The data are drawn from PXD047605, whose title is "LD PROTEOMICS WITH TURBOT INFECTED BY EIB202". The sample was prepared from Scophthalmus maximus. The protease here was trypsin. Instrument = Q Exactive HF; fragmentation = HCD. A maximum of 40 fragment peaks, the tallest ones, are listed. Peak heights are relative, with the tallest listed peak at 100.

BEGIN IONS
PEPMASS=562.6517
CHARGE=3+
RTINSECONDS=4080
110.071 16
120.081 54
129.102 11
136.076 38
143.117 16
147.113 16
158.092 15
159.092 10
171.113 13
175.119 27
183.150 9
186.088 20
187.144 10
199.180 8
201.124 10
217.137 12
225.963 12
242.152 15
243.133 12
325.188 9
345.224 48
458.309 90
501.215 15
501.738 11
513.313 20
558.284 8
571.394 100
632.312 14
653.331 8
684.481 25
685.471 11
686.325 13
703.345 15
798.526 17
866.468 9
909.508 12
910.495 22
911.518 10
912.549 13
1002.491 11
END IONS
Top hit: NAM[Oxidation]SVLAANNLLLGLR
Est. probability: 99%
Mods: oxidation on M3
Theoretical neutral mass: 1684.9294 Da
Explained intensity: 53%
Cleavages seen: 9 of 15
Labelled peaks:
  175.119 y1
  345.224 y3
  458.309 y4
  571.394 y5
  684.481 y6
  798.526 y7
  186.088 b2
  632.312 b6
  703.345 b7
  501.215 b5-H2O
  686.325 b7-NH3
  158.092 a2
  143.117 int. LG-CO
  171.113 int. LG